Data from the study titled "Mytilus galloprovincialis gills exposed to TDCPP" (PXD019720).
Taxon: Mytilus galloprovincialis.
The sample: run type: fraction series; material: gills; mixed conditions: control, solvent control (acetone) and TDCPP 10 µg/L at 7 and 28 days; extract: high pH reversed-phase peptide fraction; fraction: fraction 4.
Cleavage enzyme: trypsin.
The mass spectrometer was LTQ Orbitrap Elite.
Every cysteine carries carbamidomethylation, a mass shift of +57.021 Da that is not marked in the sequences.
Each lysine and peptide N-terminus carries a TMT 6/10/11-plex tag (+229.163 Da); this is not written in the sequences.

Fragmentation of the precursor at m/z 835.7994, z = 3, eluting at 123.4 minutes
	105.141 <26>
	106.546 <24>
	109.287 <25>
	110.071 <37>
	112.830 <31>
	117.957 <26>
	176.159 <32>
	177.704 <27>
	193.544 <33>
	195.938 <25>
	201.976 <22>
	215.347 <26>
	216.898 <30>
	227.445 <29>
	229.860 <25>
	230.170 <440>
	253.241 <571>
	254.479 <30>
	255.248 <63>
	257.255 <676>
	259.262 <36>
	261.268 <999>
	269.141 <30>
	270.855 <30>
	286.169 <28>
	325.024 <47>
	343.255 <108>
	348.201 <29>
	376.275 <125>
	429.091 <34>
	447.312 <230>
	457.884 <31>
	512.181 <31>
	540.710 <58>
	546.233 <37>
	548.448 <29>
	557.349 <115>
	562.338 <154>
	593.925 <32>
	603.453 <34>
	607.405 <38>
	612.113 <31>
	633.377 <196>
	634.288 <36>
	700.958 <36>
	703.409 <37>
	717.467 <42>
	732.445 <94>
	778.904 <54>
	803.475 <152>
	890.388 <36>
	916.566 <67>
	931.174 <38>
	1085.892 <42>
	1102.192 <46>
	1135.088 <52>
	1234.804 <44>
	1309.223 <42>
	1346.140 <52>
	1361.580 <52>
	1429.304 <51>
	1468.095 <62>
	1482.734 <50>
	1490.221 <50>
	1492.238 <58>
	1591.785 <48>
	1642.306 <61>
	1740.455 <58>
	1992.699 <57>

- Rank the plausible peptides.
  LVDKECQEELAVADAK (99%)

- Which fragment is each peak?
  intact tag: 230.170
b(1)+: 343.255
y(1)+: 376.275
y(2)+: 447.312
b(3)+: 557.349
y(3)+: 562.338
y(4)+: 633.377
y(5)+: 732.445
y(6)+: 803.475
y(7)+: 916.566
y(12)+: 1591.785

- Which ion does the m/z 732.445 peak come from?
  m/z 732.445 is due to y(5)+, that is, the last 5 residues (VADAK), charge 1+.